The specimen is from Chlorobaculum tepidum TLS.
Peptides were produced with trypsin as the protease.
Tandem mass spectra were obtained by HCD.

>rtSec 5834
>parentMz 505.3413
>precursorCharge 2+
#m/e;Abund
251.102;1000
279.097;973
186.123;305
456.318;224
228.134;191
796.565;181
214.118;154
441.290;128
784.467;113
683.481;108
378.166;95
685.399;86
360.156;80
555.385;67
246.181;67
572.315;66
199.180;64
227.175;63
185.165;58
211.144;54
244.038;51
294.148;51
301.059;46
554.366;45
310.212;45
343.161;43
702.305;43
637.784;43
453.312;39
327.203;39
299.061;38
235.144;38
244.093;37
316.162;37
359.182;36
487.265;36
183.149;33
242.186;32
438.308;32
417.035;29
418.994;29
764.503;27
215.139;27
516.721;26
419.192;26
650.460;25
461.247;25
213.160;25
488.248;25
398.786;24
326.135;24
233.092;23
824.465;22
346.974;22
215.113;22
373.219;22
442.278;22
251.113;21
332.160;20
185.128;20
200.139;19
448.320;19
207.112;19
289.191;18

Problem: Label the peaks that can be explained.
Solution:
246.181 → y2
456.318 → y4
555.385 → y5
683.481 → y6
796.565 → y7
398.786 → y7++
448.320 → y8++
214.118 → b2
327.203 → b3
554.366 → b5
764.503 → b7
438.308 → y4-H2O
186.123 → a2
310.212 → int. VPI

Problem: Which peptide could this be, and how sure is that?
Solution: NVIKVPIVK
Certainty: almost certain, 99%
Apparently also in the isolation window: LLVLAQPTR (2+), giving b2 227.175, y3 373.219, y5 572.315, y6 685.399, y7 784.467